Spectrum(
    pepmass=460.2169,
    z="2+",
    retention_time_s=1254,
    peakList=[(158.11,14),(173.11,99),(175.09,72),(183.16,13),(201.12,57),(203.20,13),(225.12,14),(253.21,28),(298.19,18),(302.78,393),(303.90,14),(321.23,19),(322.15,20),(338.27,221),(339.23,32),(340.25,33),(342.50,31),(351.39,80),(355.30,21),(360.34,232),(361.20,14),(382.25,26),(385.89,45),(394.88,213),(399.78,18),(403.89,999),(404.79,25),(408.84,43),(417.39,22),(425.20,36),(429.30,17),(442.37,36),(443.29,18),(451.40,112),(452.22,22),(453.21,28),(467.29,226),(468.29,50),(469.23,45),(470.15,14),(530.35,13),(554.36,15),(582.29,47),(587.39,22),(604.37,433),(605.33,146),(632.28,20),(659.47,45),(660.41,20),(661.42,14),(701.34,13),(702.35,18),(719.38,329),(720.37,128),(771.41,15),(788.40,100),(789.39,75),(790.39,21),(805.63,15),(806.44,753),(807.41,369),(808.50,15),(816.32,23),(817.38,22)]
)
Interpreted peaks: 175.09: y1, 338.27: y2, 467.29: y3, 604.37: y4, 302.78: y4++, 719.38: y5, 360.34: y5++, 806.44: y6, 403.89: y6++, 201.12: b2, 453.21: b4, 582.29: b5, 587.39: y4-NH3, 788.40: y6-H2O, 394.88: y6-H2O++, 173.11: a2, 451.40: prec-H2O++, 468.29: y3 isotope, 605.33: y4 isotope, 720.37: y5 isotope, 807.41: y6 isotope
Call: ISDHEYR
Probability: 99%
Mods: none
Molecular formula: C39H58N12O14
Monoisotopic mass: 918.4195 Da
Precursor error: -0.3 ppm

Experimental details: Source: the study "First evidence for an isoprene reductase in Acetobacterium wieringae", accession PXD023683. Conditions of this sample: organism: enrichment culture (Acetobacterium wieringae and Comamonas sp.); material: cells; medium: H2/bicarbonate minimal medium; treatment: isoprene; time: 10 days. The protease here was trypsin. The measurements used Orbitrap Fusion Lumos as the mass spectrometer and HCD for fragmentation. Fragment m/z values are accurate only to about 0.5.